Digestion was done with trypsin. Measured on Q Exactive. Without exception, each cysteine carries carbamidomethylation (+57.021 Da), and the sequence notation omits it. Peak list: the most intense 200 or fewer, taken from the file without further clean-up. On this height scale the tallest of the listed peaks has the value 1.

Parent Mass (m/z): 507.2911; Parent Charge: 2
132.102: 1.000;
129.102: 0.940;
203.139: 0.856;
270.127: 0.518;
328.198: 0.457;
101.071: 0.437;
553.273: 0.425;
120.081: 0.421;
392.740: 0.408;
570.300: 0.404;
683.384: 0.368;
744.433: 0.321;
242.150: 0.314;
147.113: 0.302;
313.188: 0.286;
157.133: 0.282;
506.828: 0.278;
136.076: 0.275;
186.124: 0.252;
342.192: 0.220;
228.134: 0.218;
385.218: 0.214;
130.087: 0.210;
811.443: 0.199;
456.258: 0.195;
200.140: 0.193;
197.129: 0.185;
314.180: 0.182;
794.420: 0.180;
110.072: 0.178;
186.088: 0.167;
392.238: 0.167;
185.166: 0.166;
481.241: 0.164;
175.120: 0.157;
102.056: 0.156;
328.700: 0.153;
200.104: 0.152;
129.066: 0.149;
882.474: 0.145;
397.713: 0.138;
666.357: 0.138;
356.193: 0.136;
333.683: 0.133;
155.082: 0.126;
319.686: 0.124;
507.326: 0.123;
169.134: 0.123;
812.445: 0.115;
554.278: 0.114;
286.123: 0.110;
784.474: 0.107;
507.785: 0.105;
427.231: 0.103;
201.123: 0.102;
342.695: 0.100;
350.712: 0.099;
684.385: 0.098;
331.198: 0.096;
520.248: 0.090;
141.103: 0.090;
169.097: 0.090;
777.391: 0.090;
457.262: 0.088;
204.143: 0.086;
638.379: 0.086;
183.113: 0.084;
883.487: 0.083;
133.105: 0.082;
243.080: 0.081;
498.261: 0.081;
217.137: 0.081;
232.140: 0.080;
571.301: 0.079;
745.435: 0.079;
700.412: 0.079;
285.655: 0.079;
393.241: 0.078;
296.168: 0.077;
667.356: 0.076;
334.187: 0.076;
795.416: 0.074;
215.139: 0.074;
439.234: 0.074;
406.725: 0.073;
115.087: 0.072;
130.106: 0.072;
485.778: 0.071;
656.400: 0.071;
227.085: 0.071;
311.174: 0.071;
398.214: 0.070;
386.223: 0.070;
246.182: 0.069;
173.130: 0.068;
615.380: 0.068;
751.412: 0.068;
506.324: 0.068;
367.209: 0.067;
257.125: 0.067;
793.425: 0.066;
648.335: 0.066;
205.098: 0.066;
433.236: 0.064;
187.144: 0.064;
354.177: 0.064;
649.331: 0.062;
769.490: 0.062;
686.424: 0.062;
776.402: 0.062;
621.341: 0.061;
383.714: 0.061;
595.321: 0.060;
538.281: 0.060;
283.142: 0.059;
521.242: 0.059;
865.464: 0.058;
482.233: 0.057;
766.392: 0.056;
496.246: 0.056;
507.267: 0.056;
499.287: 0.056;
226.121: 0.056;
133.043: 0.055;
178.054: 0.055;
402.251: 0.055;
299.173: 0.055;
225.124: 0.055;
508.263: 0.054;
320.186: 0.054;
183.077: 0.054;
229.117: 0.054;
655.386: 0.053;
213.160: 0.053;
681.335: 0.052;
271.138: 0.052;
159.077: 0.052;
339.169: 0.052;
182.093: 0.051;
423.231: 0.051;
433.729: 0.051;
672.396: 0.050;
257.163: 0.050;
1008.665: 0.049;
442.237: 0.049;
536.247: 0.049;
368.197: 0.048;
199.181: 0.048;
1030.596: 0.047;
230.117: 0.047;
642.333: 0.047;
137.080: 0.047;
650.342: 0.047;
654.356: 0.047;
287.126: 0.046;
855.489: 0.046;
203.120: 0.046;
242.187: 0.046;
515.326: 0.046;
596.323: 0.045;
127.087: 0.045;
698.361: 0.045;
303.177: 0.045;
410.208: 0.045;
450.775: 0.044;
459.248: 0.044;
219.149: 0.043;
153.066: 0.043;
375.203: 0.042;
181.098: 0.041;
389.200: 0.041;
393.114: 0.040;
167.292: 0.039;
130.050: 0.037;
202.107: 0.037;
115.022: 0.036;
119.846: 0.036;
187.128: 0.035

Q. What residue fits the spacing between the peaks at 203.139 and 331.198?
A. The match is glutamine (Q): gap 128.059, residue mass 128.059.

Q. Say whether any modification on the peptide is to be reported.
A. No, none.

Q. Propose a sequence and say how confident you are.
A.
- GKQAANIQAL (prob. 99%)

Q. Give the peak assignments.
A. 101.07 immonium Q; 132.10 y1; 133.11 y1 iso1; 169.10 b2-NH3; 186.12 b2; 187.13 b2 iso1; 203.14 y2; 204.14 y2 iso1; 257.13 internal AAN; 271.14 internal QAA; 285.66 b6^2+; 296.17 b3-H2O; 299.17 internal ANI; 313.19 y3-H2O; 314.18 b3; 328.20 internal KQA; 331.20 y3; 333.68 b7-NH3^2+; 334.19 b7-NH3^2+ iso1; 342.19 b7^2+; 342.70 b7^2+ iso1; 356.19 internal NIQ; 367.21 b4-H2O; 368.20 b4-NH3; 385.22 b4; 386.22 b4 iso1; 397.71 b8-NH3^2+; 398.21 b8-NH3^2+ iso1; 427.23 internal ANIQ; 433.24 b9-NH3^2+; 439.23 b5-NH3; 456.26 b5; 457.26 b5 iso1; 553.27 b6-NH3; 554.28 b6-NH3 iso1; 570.30 b6; 571.30 b6 iso1; 655.39 a7; 666.36 b7-NH3; 667.36 b7-NH3 iso1; 683.38 b7; 684.39 b7 iso1; 793.43 b8-H2O; 794.42 b8-NH3; 795.42 b8-NH3 iso1; 811.44 b8; 812.45 b8 iso1; 882.47 b9

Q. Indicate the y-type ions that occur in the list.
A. y1, y2 and y3.

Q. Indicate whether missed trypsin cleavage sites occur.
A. Missed cleavage count: 1; located after K2.

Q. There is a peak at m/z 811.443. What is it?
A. m/z 811.443 is labelled b8, which refers to the first 8 residues (GKQAANIQ), charge 1+.

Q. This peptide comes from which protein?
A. Cold shock-like protein CspA (C7S16_1684, A0AAW9D0R1, Burkholderia thailandensis), residues 53 to 62.